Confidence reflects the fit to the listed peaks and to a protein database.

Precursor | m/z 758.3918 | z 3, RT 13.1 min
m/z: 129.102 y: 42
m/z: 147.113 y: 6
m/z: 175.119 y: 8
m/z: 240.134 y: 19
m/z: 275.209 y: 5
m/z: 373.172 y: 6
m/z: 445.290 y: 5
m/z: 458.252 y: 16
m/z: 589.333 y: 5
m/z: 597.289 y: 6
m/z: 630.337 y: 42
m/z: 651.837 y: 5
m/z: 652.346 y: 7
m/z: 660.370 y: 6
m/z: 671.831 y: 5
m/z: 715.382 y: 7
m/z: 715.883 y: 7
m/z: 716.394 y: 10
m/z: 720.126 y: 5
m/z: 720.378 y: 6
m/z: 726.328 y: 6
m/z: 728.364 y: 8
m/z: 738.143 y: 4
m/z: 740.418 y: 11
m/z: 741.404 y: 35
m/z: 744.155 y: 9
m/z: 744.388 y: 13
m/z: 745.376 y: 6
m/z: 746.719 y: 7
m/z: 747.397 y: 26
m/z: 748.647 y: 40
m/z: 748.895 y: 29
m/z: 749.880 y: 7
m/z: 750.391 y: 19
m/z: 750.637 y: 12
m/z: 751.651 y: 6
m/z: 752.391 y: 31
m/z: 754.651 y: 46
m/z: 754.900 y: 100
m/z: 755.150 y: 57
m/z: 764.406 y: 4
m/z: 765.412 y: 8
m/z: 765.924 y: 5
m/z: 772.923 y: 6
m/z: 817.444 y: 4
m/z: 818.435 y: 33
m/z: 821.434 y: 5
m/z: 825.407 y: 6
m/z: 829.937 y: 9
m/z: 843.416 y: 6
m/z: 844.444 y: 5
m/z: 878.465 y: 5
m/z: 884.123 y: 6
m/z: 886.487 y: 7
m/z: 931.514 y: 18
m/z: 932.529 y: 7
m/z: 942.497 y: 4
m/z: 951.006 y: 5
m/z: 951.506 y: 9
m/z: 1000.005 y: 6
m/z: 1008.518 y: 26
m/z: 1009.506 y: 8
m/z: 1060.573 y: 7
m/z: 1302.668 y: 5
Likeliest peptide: EKDELEVKNQELASANEAKK
Estimated confidence: firm
Modified residues: none; Formula: C95H161N27O37; Monoisotopic mass: 2272.1547 Da; Matched intensity: 40%; From protein: Uncharacterized protein (Amuc_1229, B2URG9); Residues: 76-95; Species: Akkermansia muciniphila; Measured neutral mass: 2272.154 Da; Residues the ladder does not order: N9-Q10, N16-A18
Explained peaks: 147.113 = y1, 275.209 = y2, 589.333 = y5, 660.370 = y6, 747.397 = y7, 818.435 = y8, 931.514 = y9, 1060.573 = y10, 1302.668 = y12, 651.837 = y12^2, 715.883 = y13^2, 765.412 = y14^2, 829.937 = y15^2, 886.487 = y16^2, 951.006 = y17^2, 1008.518 = y18^2, 715.382 = y19^3, 373.172 = b3, 843.416 = b7, 671.831 = b11^2, 728.364 = b12^2, 129.102 = y1-H2O, 458.252 = y4-NH3, 821.434 = y15-NH3^2, 942.497 = y17-NH3^2, 1000.005 = y18-NH3^2, 240.134 = b2-H2O, 597.289 = b5-H2O, 726.328 = b6-H2O, 825.407 = b7-H2O, 752.391 = precursor-H2O^3, 951.506 = y17^2 iso1

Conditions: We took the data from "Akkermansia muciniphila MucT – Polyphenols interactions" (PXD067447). Source species: Akkermansia muciniphila ATCC BAA-835. The study examines how the gut bacterium Akkermansia muciniphila MucT adapts at the proteome level to dietary proanthocyanidins, with attention to iron acquisition and xenosiderophore uptake. Cultures were grown in basal medium with cranberry PACs, grape skin PACs, urolithin A or a vehicle control, in triplicate, and harvested after 12 and 21 hours. The sample: strain: MucT (ATCC BAA-835); material: cells; medium: basal medium; treatment: vehicle control; time: 21 h. Peptides were produced with trypsin as the protease. The peptide ions were fragmented by HCD; the mass spectrometer was Orbitrap Exploris 480.